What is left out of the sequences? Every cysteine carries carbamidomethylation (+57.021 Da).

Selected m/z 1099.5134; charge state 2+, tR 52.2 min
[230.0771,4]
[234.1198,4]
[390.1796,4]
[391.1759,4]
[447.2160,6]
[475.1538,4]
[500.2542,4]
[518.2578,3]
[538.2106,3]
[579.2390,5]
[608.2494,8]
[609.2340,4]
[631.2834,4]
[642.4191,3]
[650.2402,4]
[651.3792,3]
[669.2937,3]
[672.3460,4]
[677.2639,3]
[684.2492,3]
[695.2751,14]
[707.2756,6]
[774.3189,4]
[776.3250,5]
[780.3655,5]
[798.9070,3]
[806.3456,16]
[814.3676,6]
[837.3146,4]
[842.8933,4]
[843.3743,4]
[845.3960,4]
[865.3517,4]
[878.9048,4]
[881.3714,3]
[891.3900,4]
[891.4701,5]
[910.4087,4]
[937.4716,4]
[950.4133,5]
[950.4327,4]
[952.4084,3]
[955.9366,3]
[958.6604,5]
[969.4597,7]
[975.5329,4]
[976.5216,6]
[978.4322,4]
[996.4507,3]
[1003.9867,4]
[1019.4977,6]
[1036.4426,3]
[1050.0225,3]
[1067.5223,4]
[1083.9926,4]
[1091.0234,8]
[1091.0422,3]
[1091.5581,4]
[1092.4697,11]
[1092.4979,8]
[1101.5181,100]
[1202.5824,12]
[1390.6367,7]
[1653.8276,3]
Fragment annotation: a2 = 234.1198 | b3 = 390.1796 | b5 = 608.2494 | b6-CH4SO = 631.2834 | b6-H2O = 677.2639 | b6 = 695.2751 | y6 = 707.2756 | y7 = 806.3456 | b8-H2O = 891.3900 | b9-H2O = 978.4322 | b9 = 996.4507 | y11 = 1202.5824 | y13 = 1390.6367
First choice: NFQM(+15.99)ASITSPSLVVECGGER, 0.90
Modifications: oxidation on M4 | Calculated mass: 2197.0144 Da | Precursor mass error: -1.0 ppm | Share of listed intensity explained: 22% | Bond coverage: 7 of 19 | From protein: Myoferlin (MYOF, Q9NZM1) | Location: 1318-1337 | Organism: Homo sapiens | Neutral mass: 2197.012 Da

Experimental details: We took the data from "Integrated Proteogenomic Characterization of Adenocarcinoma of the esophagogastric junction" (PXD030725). Sample species: Homo sapiens. Experimental condition: material: esophagogastric junction tissue. Digestion protease: trypsin. MS/MS acquired on autoflex.